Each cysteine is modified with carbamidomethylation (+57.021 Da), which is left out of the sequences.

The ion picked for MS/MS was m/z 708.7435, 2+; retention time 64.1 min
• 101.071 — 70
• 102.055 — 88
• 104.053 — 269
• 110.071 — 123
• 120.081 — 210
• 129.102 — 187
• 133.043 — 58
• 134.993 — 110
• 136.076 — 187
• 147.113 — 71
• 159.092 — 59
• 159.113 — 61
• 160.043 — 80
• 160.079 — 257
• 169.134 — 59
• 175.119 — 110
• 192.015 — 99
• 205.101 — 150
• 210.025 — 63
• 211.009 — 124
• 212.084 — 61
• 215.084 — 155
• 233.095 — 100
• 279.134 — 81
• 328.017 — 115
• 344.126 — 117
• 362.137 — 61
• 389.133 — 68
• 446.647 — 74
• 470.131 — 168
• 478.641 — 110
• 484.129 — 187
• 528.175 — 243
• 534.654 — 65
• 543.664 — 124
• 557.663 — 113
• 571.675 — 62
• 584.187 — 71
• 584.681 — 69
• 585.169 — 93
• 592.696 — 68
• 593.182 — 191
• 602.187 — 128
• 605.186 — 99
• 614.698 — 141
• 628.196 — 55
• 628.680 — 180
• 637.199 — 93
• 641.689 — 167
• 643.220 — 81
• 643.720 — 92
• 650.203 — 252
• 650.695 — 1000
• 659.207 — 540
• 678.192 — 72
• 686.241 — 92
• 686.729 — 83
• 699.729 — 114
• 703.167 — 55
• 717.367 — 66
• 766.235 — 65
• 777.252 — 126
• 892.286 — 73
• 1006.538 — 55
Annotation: 104.053 immonium M, 120.081 immonium F, 136.076 immonium Y, 215.084 b2-H2O, 205.101 a2, 777.252 y6, 344.126 b3-H2O, 699.729 precursor-H2O 2+, 233.095 b2, 102.055 immonium E, 892.286 y7, 362.137 b3, 133.043 immonium C(cam)
Best match: MTEYDCEFANV and a calcium ion in place of two protons (+37.947 Da), position not fixed by the fragments
Match confidence: weak, 40%
Neutral mass: 1415.472 Da

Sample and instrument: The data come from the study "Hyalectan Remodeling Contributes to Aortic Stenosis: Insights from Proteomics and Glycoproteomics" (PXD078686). The analysed material came from Homo sapiens. Proteolysis: trypsin. The instrument in this experiment was Q Exactive HF; ions were fragmented by HCD.